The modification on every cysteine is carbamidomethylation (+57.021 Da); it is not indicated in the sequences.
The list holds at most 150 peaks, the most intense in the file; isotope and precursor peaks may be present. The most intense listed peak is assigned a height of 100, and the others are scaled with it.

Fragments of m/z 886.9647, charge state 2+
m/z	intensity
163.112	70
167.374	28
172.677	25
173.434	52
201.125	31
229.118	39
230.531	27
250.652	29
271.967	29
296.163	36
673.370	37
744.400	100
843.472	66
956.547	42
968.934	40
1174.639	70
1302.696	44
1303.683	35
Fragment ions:
y6: 673.370
y7: 744.400
y8: 843.472
y9: 956.547
y11: 1174.639
y12: 1302.696
b2: 229.118
a2: 201.125
Top hit: DLIEQSMLVALEQAGR - 90%
Mass error: +0.6 ppm
Intensity explained: 54%
Bonds covered: 7 of 15
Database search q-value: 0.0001
Observed mass: 1771.915 Da
Order taken from the database: D1-L2, I3-E4, S6-M7, L11-R16

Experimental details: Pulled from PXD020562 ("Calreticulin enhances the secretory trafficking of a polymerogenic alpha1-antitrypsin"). The analysed material came from Homo sapiens. The sample: strain: Huh7.5; material: hepatoma cells; treatment: transfected with eYFP-ATZ; extract: GFP-Trap pull-down of eYFP-ATZ. Digestion protease: trypsin. The spectra were recorded with HCD fragmentation.